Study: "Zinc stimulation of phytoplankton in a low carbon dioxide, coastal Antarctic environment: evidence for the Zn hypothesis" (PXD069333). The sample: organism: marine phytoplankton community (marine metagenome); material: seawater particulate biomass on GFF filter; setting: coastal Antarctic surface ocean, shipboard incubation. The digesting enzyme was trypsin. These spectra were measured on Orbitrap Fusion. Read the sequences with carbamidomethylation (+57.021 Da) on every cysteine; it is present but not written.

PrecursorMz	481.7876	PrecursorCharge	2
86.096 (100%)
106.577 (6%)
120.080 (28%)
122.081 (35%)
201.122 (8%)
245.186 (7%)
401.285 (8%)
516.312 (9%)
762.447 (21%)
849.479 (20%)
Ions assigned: {"y3 +ILR": 401.285, "y4 +D": 516.312, "y6 +FV": 762.447, "y7 +S": 849.479, "b2 +IS": 201.122, "imm. L/I": 86.096, "imm. F": 120.080}
Call: ISFVDILR (high)
Formula: C45H75N11O12
Monoisotopic mass: 961.5597 Da
Mass error: +1.0 ppm
Explained intensity: 80%
Bond coverage: 4 of 7
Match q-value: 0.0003
Precursor neutral mass: 961.561 Da